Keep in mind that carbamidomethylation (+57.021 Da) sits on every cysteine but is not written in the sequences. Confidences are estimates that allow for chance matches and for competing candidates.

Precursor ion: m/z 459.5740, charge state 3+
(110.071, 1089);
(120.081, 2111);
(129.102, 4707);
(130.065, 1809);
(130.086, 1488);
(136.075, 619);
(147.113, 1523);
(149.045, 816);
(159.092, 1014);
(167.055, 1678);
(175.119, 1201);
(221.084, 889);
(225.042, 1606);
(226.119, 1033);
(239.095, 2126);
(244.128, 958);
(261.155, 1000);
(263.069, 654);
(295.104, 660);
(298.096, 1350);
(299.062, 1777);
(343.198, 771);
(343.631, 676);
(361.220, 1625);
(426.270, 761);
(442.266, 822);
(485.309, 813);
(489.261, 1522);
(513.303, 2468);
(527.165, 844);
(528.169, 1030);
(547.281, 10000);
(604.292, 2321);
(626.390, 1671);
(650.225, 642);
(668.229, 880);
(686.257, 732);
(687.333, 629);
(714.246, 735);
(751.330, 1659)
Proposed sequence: DKVVALM(ox)DDLNK (prob. 99%)
Formula: C58H101N15O21S
Calculated mass: 1375.7017 Da
Error: -1.1 ppm
Share of listed intensity explained: 39%
Cleavages seen: 9 of 11
Order not shown by the fragments: D1-K2, D9-L10
Fragment annotation: y1 (147.11) | y2 (261.16) | y4 (489.26) | y5 (604.29) | y6 (751.33) | b2 (244.13) | b3 (343.20) | b4 (442.27) | b5 (513.30) | b6 (626.39) | y1-H2O (129.10) | y1-NH3 (130.09) | y6-CH4SO (687.33) | b2-H2O (226.12) | a5 (485.31)

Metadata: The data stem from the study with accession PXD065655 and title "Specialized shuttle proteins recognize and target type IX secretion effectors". The sample was prepared from Flavobacterium johnsoniae. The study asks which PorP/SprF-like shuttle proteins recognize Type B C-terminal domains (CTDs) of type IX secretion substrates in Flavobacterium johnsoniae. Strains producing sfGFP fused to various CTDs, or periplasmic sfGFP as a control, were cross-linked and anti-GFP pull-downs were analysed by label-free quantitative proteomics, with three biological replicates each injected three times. Conditions of this sample: strain: CJ1827 (streptomycin-resistant derivative of ATCC 17061); material: cell lysate; medium: Casitone Yeast Extract (CYE); extract: anti-GFP co-immunoprecipitation after DSSO cross-linking. Proteins were digested with trypsin. The spectra were recorded on Q Exactive Plus. These are deconvoluted peaks, so an ion of higher charge, the precursor included, can appear at its 1+ m/z.